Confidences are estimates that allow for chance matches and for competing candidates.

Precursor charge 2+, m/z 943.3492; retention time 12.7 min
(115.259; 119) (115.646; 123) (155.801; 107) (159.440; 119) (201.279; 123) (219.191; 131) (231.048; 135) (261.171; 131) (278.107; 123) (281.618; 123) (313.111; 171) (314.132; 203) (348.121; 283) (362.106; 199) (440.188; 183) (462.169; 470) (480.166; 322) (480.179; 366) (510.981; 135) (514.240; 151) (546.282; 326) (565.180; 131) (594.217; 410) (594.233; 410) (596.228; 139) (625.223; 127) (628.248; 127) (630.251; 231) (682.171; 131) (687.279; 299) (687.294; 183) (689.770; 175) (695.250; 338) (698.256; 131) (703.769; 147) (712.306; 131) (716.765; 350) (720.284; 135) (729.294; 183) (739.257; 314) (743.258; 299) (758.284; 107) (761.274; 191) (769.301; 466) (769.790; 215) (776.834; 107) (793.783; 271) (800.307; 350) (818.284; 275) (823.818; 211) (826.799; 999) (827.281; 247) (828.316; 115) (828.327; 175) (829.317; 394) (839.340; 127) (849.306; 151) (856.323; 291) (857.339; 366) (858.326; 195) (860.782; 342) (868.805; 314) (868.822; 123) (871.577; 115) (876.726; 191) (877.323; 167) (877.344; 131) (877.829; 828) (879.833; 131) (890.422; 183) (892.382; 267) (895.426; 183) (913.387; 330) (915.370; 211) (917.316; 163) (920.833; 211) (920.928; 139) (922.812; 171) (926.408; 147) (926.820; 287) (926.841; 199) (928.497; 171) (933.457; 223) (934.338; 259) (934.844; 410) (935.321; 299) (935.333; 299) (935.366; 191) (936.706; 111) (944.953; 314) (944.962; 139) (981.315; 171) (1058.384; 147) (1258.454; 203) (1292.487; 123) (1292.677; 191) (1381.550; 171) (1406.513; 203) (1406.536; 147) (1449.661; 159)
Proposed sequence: SSHQGMGDEEAYNMDTN (near certain, 99%)
PTMs: none; Formula: C73H108N22O33S2; Precursor mass error: -2.8 ppm; Intensity explained: 29%; Bonds covered: 10 of 16; From protein: Ubiquitin carboxyl-terminal hydrolase 4 (Usp4, P35123); Species: Mus musculus; Measured neutral mass: 1884.684 Da
Assignments:
348.121 MDT internal
440.188 b4
462.169 y4-H2O
480.179 y4
594.217 y5
628.248 b6
695.250 b13-NH3 2+
703.769 b13 2+
769.301 b14 2+
800.307 b8
818.284 b15-NH3 2+
826.799 b15 2+
828.316 y7
856.323 y15 2+
868.805 b16-NH3 2+
877.323 b16 2+
934.338 p-H2O 2+
934.844 p-NH3 2+
1058.384 b10
1258.454 y11
1292.487 b12
1406.536 b13

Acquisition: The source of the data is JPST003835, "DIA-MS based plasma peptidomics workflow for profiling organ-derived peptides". Sample source (organism): Mus musculus. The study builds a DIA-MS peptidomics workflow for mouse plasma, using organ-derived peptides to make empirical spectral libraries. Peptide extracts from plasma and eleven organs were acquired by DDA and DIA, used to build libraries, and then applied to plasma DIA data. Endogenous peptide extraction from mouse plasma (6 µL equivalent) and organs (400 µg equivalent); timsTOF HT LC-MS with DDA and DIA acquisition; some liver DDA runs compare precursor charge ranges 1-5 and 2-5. The sample: material: pancreas; extract: endogenous peptide extract. No protease was added before measurement. Analysis was carried out on timsTOF HT.